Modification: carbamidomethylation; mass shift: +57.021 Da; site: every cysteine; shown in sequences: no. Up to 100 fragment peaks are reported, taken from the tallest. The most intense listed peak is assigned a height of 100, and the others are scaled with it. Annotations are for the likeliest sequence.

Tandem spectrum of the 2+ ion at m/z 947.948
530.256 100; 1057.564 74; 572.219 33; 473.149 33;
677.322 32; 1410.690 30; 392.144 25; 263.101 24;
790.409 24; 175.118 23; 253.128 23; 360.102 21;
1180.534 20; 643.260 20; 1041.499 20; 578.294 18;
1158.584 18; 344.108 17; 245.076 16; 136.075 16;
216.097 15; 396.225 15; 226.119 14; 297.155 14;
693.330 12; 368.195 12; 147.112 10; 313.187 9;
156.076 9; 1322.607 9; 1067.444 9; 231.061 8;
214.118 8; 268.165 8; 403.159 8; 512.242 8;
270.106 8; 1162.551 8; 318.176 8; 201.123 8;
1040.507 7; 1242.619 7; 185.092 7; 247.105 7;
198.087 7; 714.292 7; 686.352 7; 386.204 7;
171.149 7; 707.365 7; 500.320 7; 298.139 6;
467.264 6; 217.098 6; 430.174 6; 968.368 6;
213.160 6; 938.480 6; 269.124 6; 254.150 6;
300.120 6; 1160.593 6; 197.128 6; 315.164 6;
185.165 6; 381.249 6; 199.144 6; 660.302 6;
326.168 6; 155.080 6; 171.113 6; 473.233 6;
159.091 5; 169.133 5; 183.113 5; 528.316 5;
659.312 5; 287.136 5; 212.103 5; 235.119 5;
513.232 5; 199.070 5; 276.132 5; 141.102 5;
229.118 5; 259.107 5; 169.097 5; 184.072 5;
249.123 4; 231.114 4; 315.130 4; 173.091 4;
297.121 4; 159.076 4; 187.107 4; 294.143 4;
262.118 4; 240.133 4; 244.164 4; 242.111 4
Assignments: y1 +K (147.11); y3 +GN (318.18); y5 +PD (530.26); y6 +F (677.32); y7 +L (790.41); y10 +PGI (1057.56); b2 +FD (263.10); b3 +E (392.14); y5-H2O (512.24); y5-NH3 (513.23); y6-H2O (659.31); y6-NH3 (660.30); internal PGI (268.17); internal PDG (270.11); internal PGIL (381.25); internal QPGI (396.23); internal PGILF (528.32)
Candidate: FDEFNGQPGILFPDGNK [high, 99%]
PTMs: none | Explained intensity: 32% | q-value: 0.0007 | Source protein: Uncharacterized protein (PANT1444_LOCUS13040, A0A7S0ETN4) | Measured neutral mass: 1893.881 Da | Stretches of unproven order: F1-D2, F4-Q7, P8-I10, P13-D14, G15-N16

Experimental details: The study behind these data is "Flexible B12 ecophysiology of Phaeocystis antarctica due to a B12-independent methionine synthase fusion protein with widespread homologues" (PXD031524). Taxon: Phaeocystis antarctica. Proteolytic enzyme: trypsin. The experiment used Q Exactive as its mass spectrometer.